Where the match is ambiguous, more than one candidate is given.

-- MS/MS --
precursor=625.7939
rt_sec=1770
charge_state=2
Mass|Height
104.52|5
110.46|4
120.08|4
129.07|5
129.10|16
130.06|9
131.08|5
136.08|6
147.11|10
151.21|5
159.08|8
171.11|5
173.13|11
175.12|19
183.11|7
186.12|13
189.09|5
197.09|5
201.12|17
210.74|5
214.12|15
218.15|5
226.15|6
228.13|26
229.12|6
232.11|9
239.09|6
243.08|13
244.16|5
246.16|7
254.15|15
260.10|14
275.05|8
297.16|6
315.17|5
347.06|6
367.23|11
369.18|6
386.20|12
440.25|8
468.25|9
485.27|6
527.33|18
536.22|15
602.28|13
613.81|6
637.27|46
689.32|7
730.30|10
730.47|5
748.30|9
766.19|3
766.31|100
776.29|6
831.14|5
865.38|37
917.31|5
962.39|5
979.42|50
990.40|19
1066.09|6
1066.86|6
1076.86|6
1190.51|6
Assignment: ASINVETSNC[Carbamidomethyl]R - 0.99
Formula: C48H83N17O20S; Theoretical neutral mass: 1249.5721 Da; Precursor mass error: +0.9 ppm; Matched intensity: 60%; Backbone bonds with an ion: 7 of 10; Protein match: Uncharacterized protein (AXG93_496s1330, A0A176VQB0); Location: 465-475
Fragment ions:
mz,ion
131.08,a2
159.08,b2
173.13,int SI-CO
175.12,y1
183.11,int SI-H2O
186.12,int NV-CO
189.09,int TS
201.12,int SI
214.12,int NV
228.13,int IN
229.12,int VE
244.16,a3
254.15,b3-H2O
315.17,int SIN
369.18,b4-NH3
386.20,b4
468.25,b5-NH3
485.27,b5
536.22,y4
637.27,y5
748.30,y6-H2O
766.31,y6
865.38,y7
962.39,y8-NH3
979.42,y8

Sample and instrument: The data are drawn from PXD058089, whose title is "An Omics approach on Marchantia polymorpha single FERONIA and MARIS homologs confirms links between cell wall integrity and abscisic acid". Derived from Marchantia polymorpha. The sample: run type: fraction series; material: thallus with rhizoids; pooled conditions: Tak-1, Tak-2, Mpfer-1, Mpmri-1; extract: strong cation exchange fractionation; fraction: SCX fraction 5. Digestion protease: trypsin. Spectra were recorded on Q Exactive Plus using HCD fragmentation.